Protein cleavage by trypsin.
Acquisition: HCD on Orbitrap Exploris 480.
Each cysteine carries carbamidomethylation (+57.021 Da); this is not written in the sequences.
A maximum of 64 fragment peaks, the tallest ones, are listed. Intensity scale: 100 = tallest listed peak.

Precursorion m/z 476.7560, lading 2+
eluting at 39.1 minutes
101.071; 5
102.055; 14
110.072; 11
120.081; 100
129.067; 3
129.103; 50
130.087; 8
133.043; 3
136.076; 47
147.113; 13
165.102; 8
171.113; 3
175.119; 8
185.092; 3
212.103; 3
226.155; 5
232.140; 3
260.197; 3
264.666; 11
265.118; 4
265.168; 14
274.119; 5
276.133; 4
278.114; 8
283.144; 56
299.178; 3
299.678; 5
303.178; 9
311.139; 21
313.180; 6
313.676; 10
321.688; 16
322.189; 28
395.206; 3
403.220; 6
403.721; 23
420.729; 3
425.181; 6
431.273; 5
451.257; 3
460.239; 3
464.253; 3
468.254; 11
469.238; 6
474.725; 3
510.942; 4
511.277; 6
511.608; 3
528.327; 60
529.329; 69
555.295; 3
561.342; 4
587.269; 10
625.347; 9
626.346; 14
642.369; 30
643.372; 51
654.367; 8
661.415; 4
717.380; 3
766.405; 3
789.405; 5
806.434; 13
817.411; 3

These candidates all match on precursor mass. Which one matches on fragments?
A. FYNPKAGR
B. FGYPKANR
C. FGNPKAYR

A fits best. b and y ions matched: 11 for A, 2 for B and 2 for C.

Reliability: high, 99%
Annotation: internal AG-CO = 101.071, F immonium = 120.081, internal AG = 129.067, Y immonium = 136.076, y1 = 175.119, internal NP = 212.103, internal PK = 226.155, y2 = 232.140, y5²⁺ = 264.666, internal YN = 278.114, a2 = 283.144, y3 = 303.178, b2 = 311.139, y6²⁺ = 321.688, y7²⁺ = 403.220, b3 = 425.181, y4 = 431.273, y5 = 528.327, y6-NH3 = 625.347, y6 = 642.369